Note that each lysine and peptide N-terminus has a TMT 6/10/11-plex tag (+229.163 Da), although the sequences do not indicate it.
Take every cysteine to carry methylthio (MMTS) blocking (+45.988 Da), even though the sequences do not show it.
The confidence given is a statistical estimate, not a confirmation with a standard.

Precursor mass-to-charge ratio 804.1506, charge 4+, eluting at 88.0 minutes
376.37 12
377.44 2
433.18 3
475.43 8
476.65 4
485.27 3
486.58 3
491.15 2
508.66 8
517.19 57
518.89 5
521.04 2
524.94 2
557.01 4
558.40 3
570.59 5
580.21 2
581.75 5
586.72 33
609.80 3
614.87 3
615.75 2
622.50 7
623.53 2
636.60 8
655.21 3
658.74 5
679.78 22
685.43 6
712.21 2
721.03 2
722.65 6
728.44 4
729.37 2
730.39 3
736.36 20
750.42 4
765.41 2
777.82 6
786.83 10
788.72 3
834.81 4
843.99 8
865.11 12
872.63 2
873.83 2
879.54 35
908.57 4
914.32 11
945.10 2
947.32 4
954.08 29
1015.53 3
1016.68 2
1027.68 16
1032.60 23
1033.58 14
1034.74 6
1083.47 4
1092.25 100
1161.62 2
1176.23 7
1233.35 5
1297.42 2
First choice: AYHEQLSVAEITNACFEPANQM[Oxidation]VK [almost certain, 99%]
Mods: oxidation on M22; Elemental formula: C134[13C]8H223N33[15N]2O43S3; Calculated monoisotopic mass: 3212.5710 Da; Precursor error: +0.7 ppm; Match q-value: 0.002; Neutral mass: 3212.573 Da; Order taken from the database: A1-E4, Q5-E10, N13-F16, P18-N20
Annotated peaks: 517.19 y7(2+), 1032.60 y7, 679.78 b10(2+), 736.36 b11(2+), 1033.58 y7+i, 376.37 y1, 786.83 b12(2+), 475.43 y2, 622.50 y3, 750.42 y4, 730.39 b4, 623.53 y3+i, 1161.62 y8, 377.44 y1+i, 872.63 y13(2+)

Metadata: The origin of the sample is Homo sapiens. Proteolysis was carried out with trypsin. The peptide ions were fragmented by CID; the mass spectrometer was Orbitrap Fusion Lumos. MS2 resolution: low (0.5 m/z tolerance).